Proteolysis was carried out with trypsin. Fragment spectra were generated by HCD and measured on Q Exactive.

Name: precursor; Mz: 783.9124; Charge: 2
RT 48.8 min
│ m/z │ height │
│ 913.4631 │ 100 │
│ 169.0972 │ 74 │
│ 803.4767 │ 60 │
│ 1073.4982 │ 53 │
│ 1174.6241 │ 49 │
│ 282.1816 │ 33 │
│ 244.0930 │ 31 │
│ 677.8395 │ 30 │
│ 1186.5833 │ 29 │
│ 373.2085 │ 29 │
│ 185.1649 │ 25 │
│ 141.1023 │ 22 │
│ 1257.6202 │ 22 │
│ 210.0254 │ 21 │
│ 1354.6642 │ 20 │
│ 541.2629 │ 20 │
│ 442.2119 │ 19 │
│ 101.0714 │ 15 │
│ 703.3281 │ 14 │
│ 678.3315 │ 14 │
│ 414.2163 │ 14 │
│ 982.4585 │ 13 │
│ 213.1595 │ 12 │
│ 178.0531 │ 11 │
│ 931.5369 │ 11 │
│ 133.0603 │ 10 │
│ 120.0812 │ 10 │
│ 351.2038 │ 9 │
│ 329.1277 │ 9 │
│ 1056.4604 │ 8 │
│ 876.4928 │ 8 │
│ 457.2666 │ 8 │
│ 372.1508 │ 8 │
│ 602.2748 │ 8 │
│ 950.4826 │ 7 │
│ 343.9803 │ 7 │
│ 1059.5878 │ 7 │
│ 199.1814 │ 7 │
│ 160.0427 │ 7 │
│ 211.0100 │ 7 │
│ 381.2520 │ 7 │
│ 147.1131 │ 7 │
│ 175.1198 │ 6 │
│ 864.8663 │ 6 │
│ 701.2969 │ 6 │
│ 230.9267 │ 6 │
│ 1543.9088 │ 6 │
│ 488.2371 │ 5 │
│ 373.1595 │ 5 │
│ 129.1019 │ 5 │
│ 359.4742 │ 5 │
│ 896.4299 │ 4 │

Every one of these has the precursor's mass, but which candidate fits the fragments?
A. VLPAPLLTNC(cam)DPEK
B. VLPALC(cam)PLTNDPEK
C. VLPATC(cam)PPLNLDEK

VLPALC(cam)PLTNDPEK, listed as B.

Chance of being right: 0.99
Interpreted peaks: 913.4631 is y8, 169.0972 is int PA, 1073.4982 is y9, 282.1816 is int LPA, 677.8395 is y12^2+, 1186.5833 is y10, 373.2085 is y3, 185.1649 is a2, 141.1023 is int PA-CO, 1257.6202 is y11, 1354.6642 is y12, 541.2629 is int PLTND, 442.2119 is int PALC(cam), 703.3281 is y6, 213.1595 is b2, 1056.4604 is y9-NH3, 602.2748 is y5, 381.2520 is b4, 147.1131 is y1, 488.2371 is y4, 129.1019 is y1-H2O, 896.4299 is y8-NH3